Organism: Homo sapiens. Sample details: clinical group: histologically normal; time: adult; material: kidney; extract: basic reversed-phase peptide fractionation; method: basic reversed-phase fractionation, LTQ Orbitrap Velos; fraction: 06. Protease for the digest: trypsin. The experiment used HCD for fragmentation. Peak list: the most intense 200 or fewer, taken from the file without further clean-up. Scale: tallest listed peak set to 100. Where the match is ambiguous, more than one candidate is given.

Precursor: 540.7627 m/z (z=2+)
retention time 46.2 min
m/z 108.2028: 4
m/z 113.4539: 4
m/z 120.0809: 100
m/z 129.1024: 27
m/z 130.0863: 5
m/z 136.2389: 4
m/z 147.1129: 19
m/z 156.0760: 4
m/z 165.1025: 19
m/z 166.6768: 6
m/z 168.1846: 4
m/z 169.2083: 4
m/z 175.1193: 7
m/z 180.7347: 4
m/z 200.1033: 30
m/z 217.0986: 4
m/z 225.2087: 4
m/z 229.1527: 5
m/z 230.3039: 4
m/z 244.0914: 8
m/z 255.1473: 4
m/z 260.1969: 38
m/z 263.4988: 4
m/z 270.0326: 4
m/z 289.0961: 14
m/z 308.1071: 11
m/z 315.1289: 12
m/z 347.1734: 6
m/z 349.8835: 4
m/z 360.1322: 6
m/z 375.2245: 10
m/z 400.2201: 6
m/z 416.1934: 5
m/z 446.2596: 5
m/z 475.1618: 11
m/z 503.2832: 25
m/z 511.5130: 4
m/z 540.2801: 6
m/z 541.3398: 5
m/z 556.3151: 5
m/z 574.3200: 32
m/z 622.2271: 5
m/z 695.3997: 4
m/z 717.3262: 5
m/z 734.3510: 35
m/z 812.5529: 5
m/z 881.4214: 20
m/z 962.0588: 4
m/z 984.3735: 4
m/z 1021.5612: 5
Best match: [Carbamyl]-GVFC[Carbamidomethyl]AGADLK
Confidence in the match: 99%
Next best: none
PTMs: carbamylation on the N-terminus and carbamidomethylation on C4
Monoisotopic mass: 1079.5070 Da
Error: +3.6 ppm
Intensity explained: 72%
Protein match: Enoyl-CoA hydratase domain-containing protein 2, mitochondrial (ECHDC2, Q86YB7)
Organism: Homo sapiens
Order not fixed by the main ion series: G1-V2
What each peak is: {"120.0809": "immonium F", "129.1024": "y1-H2O", "130.0863": "y1-NH3", "147.1129": "y1", "200.1033": "b2", "244.0914": "int. GAD", "260.1969": "y2", "289.0961": "int. C[Carbamidomethyl]AG", "308.1071": "int. FC[Carbamidomethyl]", "315.1289": "int. AGAD", "347.1734": "b3", "360.1322": "int. C[Carbamidomethyl]AGA", "375.2245": "y3", "446.2596": "y4", "503.2832": "y5", "556.3151": "y6-H2O", "574.3200": "y6", "717.3262": "y7-NH3", "734.3510": "y7", "881.4214": "y8"}